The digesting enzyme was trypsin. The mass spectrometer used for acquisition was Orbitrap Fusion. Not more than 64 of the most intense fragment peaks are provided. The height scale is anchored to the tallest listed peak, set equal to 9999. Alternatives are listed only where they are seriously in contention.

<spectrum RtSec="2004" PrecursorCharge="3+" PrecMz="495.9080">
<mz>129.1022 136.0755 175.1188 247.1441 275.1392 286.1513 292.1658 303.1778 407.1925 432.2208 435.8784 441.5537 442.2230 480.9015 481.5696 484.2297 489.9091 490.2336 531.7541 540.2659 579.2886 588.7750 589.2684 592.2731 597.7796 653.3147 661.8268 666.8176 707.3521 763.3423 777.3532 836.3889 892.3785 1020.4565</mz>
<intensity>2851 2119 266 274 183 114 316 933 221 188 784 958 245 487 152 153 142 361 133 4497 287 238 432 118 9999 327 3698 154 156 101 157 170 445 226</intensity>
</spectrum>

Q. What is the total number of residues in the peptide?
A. Residue count: 11.

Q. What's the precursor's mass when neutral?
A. By the relation M = (m/z − 1.00728) × 3, M is 1484.702 Da.

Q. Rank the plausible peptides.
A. YKDSREQFEQR
Match confidence: 99%
Other possibilities: nothing close

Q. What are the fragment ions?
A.
m/z 136.0755: Y immonium
m/z 175.1188: y1+
m/z 275.1392: b2-NH3+
m/z 286.1513: y2-NH3+
m/z 292.1658: b2+
m/z 303.1778: y2+
m/z 407.1925: b3+
m/z 432.2208: y3+
m/z 441.5537: y10+++
m/z 489.9091: precursor-H2O+++
m/z 490.2336: precursor-NH3+++
m/z 531.7541: y8-NH3++
m/z 540.2659: y8++
m/z 579.2886: y4+
m/z 588.7750: y9-H2O++
m/z 589.2684: y9-NH3++
m/z 592.2731: b9++
m/z 597.7796: y9++
m/z 653.3147: y10-NH3++
m/z 661.8268: y10++
m/z 707.3521: y5+
m/z 836.3889: y6+